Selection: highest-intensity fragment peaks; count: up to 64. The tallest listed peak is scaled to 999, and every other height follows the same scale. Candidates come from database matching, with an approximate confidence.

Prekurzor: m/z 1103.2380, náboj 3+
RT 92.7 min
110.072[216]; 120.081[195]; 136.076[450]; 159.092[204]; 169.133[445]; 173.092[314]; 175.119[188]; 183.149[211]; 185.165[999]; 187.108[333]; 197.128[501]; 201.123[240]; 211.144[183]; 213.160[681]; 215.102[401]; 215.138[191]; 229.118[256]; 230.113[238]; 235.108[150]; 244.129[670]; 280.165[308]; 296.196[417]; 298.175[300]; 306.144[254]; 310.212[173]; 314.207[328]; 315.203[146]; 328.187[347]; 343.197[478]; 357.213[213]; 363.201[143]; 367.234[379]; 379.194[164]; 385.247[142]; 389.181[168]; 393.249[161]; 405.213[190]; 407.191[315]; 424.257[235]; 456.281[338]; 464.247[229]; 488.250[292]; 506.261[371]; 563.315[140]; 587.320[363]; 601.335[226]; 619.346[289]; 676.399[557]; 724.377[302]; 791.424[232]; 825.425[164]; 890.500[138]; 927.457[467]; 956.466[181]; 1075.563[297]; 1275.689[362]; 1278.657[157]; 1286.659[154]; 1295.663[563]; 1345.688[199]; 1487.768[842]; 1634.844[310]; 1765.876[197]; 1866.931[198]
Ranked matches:
* VITAAYVPVINYHTMFPDSINAVDLVTSTR | 99%
PTMs: none | Molecular formula: C150H235N37O45S | Mass error: -1.1 ppm | Explained intensity: 77% | Cleavages seen: 19 of 29 | Source protein: Caper, isoform A (Caper, Q9VM49) | Residues: 560-589 | Protein's organism: Drosophila melanogaster | Observed mass: 3306.692 Da | Order not shown by the fragments: V1-I2, P8-H13, P17-D18, S19-I20, N21-A22, S28-T29
Annotated peaks: 175.119 (y1) | 363.201 (y3) | 464.247 (y4) | 563.315 (y5) | 676.399 (y6) | 791.424 (y7) | 890.500 (y8) | 1075.563 (y10) | 1275.689 (y12) | 1487.768 (y14) | 1634.844 (y15) | 1765.876 (y16) | 1866.931 (y17) | 1295.663 (y23 2+) | 213.160 (b2) | 314.207 (b3) | 385.247 (b4) | 456.281 (b5) | 619.346 (b6) | 1286.659 (y23-H2O 2+) | 296.196 (b3-H2O) | 367.234 (b4-H2O) | 601.335 (b6-H2O) | 185.165 (a2) | 169.133 (int. VP-CO) | 173.092 (int. TA) | 187.108 (int. VD-CO) | 197.128 (int. VP) | 201.123 (int. SI) | 215.102 (int. VD) | 215.138 (int. IT) | 229.118 (int. DL) | 235.108 (int. AY) | 244.129 (int. TAA) | 306.144 (int. AAY) | 310.212 (int. PVI) | 328.187 (int. VDL) | 357.213 (int. ITAA) | 405.213 (int. AAYV) | 407.191 (int. TAAY) | 424.257 (int. PVIN) | 587.320 (int. PVINY) | 724.377 (int. PVINYH) | 110.072 (imm. H) | 120.081 (imm. F) | 136.076 (imm. Y)

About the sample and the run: Sample: Drosophila melanogaster. Proteins were digested with trypsin. Instrument used: Q Exactive. Fragmentation used: HCD.